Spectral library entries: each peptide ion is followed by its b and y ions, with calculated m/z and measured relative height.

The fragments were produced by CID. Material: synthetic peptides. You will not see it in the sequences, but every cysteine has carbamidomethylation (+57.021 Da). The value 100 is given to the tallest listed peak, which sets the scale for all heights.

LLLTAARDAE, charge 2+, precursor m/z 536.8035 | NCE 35
(846.432, 100) <y8>
(733.348, 76) <y7>
(561.263, 55) <y5>
(632.300, 43) <y6>
(227.175, 42) <b2>
(423.719, 35) <y8++>
(925.547, 32) <b9>
(463.277, 25) <b9++>
(512.344, 20) <b5>
(340.259, 16) <b3>
(490.226, 16) <y4>
(441.307, 15) <b4>
(739.482, 11) <b7>
(854.509, 7) <b8>
(480.261, 5) <y9++>
(583.381, 5) <b6>
(334.124, 3) <y3>
(427.758, 3) <b8++>
(959.516, 3) <y9>
(219.098, 2) <y2>

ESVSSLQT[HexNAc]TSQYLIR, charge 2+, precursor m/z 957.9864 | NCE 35
(779.441, 100) <y6>
(564.350, 64) <y4>
(880.489, 62) <y7>
(401.287, 34) <y3>
(731.357, 34) <b7>
(288.203, 26) <y2>
(713.383, 25) <y10++>
(692.409, 23) <y5>
(603.298, 19) <b6>
(1223.564, 18) <b10>
(1425.758, 13) <y10>
(1312.674, 9) <y9>
(800.415, 5) <y12++>
(1740.854, 5) <b14>
(403.182, 4) <b4>
(849.949, 4) <y13++>
(490.214, 3) <b5>
(893.465, 3) <y14++>
(1136.532, 3) <b9>
(1351.622, 3) <b11>
(1599.822, 3) <y12>
(1627.770, 3) <b13>
(656.841, 2) <y9++>
(1184.616, 2) <y8>
(316.150, 1) <b3>
(1514.686, 1) <b12>

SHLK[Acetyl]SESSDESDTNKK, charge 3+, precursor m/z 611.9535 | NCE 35
(805.381, 100) <y14++>
(748.839, 38) <y13++>
(692.357, 19) <y6>
(225.098, 18) <b2>
(663.786, 16) <y12++>
(508.288, 15) <b4>
(490.298, 12) <y4>
(724.362, 12) <b6>
(338.182, 10) <b3>
(821.400, 10) <y7>
(555.749, 9) <y10++>
(1013.453, 9) <b9>
(411.204, 8) <y7++>
(936.427, 7) <y8>
(512.233, 6) <y9++>
(346.682, 5) <y6++>
(468.717, 5) <y8++>
(595.320, 5) <b5>
(605.325, 5) <y5>
(811.394, 5) <b7>
(245.653, 4) <y4++>
(1023.459, 4) <y9>
(406.201, 3) <b7++>
(1110.491, 3) <y10>
(1142.496, 3) <b10>
(1326.566, 3) <y12>
(195.129, 2) <y3++>
(389.251, 2) <y3>
(571.752, 2) <b10++>
(844.374, 2) <b15++>
(898.427, 2) <b8>
(1344.555, 2) <b12>
(275.208, 1) <y2>
(449.717, 1) <b8++>
(507.230, 1) <b9++>
(672.781, 1) <b12++>

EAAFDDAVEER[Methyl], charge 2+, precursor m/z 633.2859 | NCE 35
(847.379, 100) <y7>
(447.220, 95) <y3>
(546.288, 48) <y4>
(732.352, 43) <y6>
(994.448, 39) <y8>
(533.246, 32) <y9++>
(617.325, 28) <y5>
(497.727, 23) <y8++>
(1065.485, 23) <y9>
(318.177, 19) <y2>
(819.352, 15) <b8>
(534.219, 13) <b5>
(272.124, 7) <b3>
(419.193, 7) <b4>
(720.284, 6) <b7>
(948.395, 6) <b9>
(1077.437, 6) <b10>
(568.765, 5) <y10++>
(201.087, 4) <b2>
(189.135, 3) <y1>
(649.246, 3) <b6>
(1136.522, 1) <y10>

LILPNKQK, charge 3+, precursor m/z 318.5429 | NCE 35
(364.227, 100) <y6++>
(420.769, 43) <y7++>
(227.175, 15) <b2>
(307.685, 11) <y5++>
(614.362, 3) <y5>
(340.259, 1) <b3>

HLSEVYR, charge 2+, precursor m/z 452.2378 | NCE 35
(566.293, 100) <y4>
(338.182, 67) <y2>
(437.251, 24) <y3>
(467.225, 10) <b4>
(175.119, 5) <y1>
(729.357, 5) <b6>
(251.150, 2) <b2>